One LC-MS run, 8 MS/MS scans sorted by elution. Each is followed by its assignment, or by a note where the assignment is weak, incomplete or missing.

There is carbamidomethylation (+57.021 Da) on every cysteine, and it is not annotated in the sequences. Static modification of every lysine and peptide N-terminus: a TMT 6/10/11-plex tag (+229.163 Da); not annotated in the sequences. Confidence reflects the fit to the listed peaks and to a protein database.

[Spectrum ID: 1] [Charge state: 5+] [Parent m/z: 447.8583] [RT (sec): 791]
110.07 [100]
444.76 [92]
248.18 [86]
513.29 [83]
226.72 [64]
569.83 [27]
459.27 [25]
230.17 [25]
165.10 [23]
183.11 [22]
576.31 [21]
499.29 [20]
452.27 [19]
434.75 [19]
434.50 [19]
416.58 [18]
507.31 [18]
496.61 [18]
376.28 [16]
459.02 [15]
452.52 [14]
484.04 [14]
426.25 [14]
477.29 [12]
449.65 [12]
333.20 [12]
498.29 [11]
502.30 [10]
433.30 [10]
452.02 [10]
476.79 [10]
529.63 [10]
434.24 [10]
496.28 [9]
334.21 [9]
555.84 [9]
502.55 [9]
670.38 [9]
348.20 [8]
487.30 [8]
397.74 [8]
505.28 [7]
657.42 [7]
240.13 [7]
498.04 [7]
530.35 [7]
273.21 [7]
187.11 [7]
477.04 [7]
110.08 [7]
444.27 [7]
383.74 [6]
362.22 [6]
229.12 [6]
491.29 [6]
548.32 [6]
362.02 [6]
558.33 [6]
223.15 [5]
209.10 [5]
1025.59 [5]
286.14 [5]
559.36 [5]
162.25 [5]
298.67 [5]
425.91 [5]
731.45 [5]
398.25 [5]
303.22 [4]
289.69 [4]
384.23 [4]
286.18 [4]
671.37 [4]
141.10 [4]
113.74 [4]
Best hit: unknown

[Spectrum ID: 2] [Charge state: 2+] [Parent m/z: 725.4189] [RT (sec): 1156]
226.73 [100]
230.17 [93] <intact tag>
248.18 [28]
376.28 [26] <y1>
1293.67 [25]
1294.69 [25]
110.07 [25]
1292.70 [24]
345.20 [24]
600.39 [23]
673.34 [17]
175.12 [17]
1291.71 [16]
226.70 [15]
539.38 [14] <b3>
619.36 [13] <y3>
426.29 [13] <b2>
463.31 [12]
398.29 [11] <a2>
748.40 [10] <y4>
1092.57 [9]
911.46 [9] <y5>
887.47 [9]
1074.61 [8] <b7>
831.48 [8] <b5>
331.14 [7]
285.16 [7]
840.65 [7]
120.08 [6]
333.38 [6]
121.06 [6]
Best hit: PVLYEQDK
Confidence: good

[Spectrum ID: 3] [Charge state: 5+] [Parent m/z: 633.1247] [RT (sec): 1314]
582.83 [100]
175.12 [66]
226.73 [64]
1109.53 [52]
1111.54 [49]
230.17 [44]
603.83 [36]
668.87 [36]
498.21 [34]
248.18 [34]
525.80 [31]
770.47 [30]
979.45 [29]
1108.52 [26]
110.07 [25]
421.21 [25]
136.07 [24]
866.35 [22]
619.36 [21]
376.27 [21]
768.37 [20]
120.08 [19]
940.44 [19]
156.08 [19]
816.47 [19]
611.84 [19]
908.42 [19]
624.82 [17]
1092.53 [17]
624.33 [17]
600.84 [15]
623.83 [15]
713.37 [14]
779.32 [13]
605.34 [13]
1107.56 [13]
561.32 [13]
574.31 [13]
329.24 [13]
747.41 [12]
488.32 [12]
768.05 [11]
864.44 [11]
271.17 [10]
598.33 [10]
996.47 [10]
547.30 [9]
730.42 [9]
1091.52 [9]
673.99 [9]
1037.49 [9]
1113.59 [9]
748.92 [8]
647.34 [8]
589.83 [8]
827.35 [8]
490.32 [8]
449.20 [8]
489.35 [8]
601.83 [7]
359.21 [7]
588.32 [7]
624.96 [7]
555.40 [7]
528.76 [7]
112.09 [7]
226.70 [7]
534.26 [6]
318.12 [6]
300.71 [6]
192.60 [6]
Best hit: no peptide assigned

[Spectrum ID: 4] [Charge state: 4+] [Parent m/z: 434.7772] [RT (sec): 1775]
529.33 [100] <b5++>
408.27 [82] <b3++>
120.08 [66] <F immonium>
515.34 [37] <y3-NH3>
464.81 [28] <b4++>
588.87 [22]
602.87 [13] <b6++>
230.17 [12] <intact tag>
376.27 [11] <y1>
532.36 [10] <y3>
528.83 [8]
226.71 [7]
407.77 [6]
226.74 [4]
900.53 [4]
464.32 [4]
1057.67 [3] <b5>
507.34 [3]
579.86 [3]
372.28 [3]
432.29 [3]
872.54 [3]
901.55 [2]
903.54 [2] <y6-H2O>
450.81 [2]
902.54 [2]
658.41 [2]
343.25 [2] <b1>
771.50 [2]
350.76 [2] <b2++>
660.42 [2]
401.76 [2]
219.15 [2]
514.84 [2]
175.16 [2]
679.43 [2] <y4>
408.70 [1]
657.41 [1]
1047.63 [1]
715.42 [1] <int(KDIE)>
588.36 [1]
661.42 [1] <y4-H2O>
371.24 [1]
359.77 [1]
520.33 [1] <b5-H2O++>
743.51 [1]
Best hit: LKDIEFVGK
Confidence: good

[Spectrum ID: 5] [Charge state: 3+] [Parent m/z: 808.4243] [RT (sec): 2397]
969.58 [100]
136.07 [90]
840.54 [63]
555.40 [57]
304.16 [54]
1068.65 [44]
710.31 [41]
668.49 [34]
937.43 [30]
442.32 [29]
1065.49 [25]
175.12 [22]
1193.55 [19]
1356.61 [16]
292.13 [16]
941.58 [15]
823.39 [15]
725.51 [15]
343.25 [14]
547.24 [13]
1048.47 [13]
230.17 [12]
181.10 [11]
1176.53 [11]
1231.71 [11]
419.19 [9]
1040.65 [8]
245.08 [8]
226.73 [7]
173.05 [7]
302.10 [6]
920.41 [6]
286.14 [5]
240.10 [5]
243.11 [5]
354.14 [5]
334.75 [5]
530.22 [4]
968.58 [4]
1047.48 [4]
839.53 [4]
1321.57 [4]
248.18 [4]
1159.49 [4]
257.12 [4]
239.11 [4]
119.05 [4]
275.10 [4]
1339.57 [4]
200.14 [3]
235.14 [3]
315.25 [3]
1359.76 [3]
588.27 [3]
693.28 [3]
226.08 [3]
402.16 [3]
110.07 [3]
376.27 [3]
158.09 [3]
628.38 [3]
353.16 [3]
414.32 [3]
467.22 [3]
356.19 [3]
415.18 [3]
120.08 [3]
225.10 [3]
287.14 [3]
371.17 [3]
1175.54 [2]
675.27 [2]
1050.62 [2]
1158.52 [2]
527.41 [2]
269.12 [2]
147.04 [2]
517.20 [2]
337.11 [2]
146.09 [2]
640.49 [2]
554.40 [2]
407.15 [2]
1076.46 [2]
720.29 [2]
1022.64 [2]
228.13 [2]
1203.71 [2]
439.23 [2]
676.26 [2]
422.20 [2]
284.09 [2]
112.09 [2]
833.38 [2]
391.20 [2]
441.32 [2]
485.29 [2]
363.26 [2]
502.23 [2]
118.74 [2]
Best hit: not identified

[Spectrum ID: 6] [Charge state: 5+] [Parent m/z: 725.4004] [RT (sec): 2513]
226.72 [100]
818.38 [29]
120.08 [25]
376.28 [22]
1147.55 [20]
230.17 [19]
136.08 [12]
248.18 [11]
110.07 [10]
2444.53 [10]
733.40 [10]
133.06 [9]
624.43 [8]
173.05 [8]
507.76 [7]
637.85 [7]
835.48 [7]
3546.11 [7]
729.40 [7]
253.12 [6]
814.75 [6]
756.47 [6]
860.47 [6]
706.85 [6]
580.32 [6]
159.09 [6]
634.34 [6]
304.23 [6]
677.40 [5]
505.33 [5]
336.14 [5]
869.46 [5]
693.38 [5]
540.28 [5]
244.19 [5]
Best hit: no confident match

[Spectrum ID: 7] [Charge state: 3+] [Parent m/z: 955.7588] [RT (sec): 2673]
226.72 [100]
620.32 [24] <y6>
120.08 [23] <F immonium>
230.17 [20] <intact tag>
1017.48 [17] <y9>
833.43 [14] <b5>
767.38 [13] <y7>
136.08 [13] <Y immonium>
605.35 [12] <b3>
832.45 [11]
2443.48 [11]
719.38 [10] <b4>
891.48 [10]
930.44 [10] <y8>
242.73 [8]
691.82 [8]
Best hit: FLDNNSCDFTGANYSYFPFGSGR
Confidence: good

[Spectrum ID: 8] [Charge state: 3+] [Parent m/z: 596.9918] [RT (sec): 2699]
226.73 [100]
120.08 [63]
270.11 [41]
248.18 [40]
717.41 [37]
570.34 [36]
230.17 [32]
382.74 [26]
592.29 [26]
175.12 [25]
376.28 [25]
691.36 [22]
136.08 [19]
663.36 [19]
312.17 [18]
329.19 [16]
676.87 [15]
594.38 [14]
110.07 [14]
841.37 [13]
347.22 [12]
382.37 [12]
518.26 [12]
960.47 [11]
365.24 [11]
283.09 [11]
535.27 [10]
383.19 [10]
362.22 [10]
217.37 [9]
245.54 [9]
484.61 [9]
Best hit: unidentified

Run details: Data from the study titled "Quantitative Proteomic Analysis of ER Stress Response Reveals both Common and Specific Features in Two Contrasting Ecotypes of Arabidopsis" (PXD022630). The sample is from Arabidopsis thaliana. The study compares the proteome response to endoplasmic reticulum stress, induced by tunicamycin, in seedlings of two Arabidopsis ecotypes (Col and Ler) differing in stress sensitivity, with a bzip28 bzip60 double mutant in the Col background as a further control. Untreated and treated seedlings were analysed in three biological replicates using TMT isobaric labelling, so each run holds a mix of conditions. Recorded for this sample: material: whole seedlings. Digest: trypsin. Tandem mass spectra were obtained on Q Exactive by means of HCD fragmentation.